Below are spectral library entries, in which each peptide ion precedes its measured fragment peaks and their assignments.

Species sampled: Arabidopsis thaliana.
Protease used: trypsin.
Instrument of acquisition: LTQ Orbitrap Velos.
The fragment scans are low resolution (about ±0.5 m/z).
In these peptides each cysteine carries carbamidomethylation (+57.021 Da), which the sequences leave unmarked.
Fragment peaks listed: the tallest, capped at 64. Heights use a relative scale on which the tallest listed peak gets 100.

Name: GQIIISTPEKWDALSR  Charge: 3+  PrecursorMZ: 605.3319
186.12 5 b2
243.18 1
260.19 3
271.22 1
279.17 1
284.24 1
288.26 1
299.20 8 b3
300.20 2
337.26 3
375.27 3 y3
377.17 2
404.33 2
405.21 2
412.26 6 b4
430.30 2
435.30 2
446.32 6 y4
452.36 3
491.32 13
525.38 7 b5
561.31 16 y5
578.74 22
586.40 23 y15 3+
587.31 76
588.28 46
593.27 27 y10-NH3 2+ or y10-H2O 2+
595.99 54
596.95 27
645.49 23 y11 2+
655.49 3
684.94 13 b12 2+
702.02 53 y12 2+
719.32 6
720.25 7
739.00 5
744.57 10
747.54 5 y6
758.62 100 y13 2+
815.14 93 y14 2+
815.96 6
823.38 2
876.45 3
897.51 1
903.62 2
904.52 1
921.32 1
922.38 2
951.50 6
962.56 1
963.56 1
1004.72 1
1035.54 1
1036.46 1
1054.59 1
1062.59 1
1063.50 1
1064.64 1
ID confidence: 0.99